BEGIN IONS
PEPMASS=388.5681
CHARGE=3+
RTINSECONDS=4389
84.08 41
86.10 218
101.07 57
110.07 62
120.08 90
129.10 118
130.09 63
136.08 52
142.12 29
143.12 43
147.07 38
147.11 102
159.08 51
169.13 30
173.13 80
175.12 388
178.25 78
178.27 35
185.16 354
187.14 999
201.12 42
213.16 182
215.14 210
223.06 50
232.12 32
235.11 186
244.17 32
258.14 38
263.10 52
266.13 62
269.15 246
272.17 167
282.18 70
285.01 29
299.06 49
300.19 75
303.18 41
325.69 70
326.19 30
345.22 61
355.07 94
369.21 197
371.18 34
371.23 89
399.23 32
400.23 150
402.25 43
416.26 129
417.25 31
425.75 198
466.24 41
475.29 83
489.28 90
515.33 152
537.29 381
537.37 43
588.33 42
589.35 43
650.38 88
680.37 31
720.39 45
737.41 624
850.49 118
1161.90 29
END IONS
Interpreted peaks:
y1 +R: 175.12
y2 +P: 272.17
y3 +Q: 400.23
y4 +H: 537.29
y4²⁺: 269.15
y5 +I: 650.38
y5²⁺: 325.69
y6 +S: 737.41
y6²⁺: 369.21
y7 +L: 850.49
y7²⁺: 425.75
y8²⁺ +V: 475.29
b2 +TL: 215.14
a2: 187.14
int. LS-CO: 173.13
int. LV-CO: 185.16
int. LS: 201.12
int. LV: 213.16
int. HQ: 266.13
int. VLS-H2O: 282.18
int. VLS: 300.19
int. SIHQ: 466.24
immonium L/I: 86.10
immonium Q: 101.07
immonium H: 110.07
Candidates: {"TLVLSIHQPR": "99%"}
Modified residues: none; Formula: C52H90N16O14; Mass error: +0.2 ppm; Intensity explained: 69%; Backbone bonds with an ion: 8 of 9; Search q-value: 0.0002; Measured neutral mass: 1162.682 Da; Residues whose order the peaks leave open: T1-L2

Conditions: Sample details: organism: Saccharomyces cerevisiae. The peptides come from proteins digested with trypsin. Method used for fragmentation: HCD.